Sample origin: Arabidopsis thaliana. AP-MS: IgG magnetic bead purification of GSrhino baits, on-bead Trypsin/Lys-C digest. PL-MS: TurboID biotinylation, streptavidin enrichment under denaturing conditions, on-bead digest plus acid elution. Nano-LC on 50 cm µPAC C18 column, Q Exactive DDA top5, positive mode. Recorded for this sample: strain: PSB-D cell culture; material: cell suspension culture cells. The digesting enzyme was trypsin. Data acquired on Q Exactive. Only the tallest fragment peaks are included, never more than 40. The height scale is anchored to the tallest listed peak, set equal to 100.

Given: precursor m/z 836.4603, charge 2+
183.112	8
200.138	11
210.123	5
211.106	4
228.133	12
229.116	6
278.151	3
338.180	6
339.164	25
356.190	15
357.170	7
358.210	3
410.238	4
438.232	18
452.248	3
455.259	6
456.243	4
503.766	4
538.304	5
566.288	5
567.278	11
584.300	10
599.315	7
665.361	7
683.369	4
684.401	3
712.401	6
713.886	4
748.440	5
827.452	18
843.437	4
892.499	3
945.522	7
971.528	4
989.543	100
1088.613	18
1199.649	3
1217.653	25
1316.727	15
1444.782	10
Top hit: QVQVEVPGSPIFIMK
Probability: 0.99
Chemical formula: C77H126N18O21S | Share of listed intensity explained: 90% | Organism: Arabidopsis thaliana | Observed mass: 1670.906 Da | Residues the ladder does not order: Q1-V2, G8-S9, P10-I11, F12-I13, M14-K15
Interpreted peaks: 200.138 [a2], 210.123 [b2-18], 211.106 [b2-17], 228.133 [b2], 229.116 [VE internal], 278.151 [y2], 338.180 [b3-18], 339.164 [b3-17], 356.190 [b3], 358.210 [PIF internal], 438.232 [b4-17], 452.248 [PGSPI internal], 455.259 [b4], 456.243 [VQVE internal], 538.304 [y4], 566.288 [b5-18], 567.278 [b5-17], 584.300 [b5], 599.315 [PGSPIF internal], 665.361 [b6-18], 683.369 [b6], 713.886 [y13-18^2], 748.440 [y6], 827.452 [precursor-18^2], 892.499 [y8], 971.528 [y9-18], 989.543 [y9], 1088.613 [y10], 1199.649 [y11-18], 1217.653 [y11], 1316.727 [y12], 1444.782 [y13]